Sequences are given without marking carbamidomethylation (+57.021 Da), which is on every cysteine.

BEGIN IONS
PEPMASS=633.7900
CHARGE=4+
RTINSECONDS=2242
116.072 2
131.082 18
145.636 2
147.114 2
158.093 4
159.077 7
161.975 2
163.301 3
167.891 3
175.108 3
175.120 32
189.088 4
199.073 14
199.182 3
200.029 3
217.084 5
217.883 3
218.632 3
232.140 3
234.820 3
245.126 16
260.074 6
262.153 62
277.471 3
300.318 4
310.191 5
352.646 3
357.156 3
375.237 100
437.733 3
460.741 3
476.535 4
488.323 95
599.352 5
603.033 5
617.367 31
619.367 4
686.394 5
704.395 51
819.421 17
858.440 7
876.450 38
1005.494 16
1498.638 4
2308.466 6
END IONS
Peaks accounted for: 175.120 [y1 +R], 262.153 [y2 +S], 375.237 [y3 +L], 488.323 [y4 +L], 617.367 [y5 +E], 704.395 [y6 +S], 819.421 [y7 +D], 876.450 [y8 +G], 1005.494 [y9 +E], 158.093 [y1-NH3], 245.126 [y2-NH3], 599.352 [y5-H2O], 686.394 [y6-H2O], 858.440 [y8-H2O], 131.082 [internal SA-CO], 159.077 [internal SA], 189.088 [internal SE-CO], 199.073 [internal SE-H2O], 217.084 [internal SE]
Putative peptide: [+43.0058]-WVDDFPLHRSACEGDSELLSR, probability 0.90
Theoretical neutral mass: 2531.1499 Da | Precursor mass error: -7.5 ppm | Matched intensity: 86% | Bonds covered: 9 of 20 | Protein match: Krev interaction trapped protein 1 (KRIT1, O00522) | Position in protein: 286-306 | Species: Homo sapiens | Neutral mass: 2531.131 Da

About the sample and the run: Derived from Homo sapiens. Fragmentation method: HCD.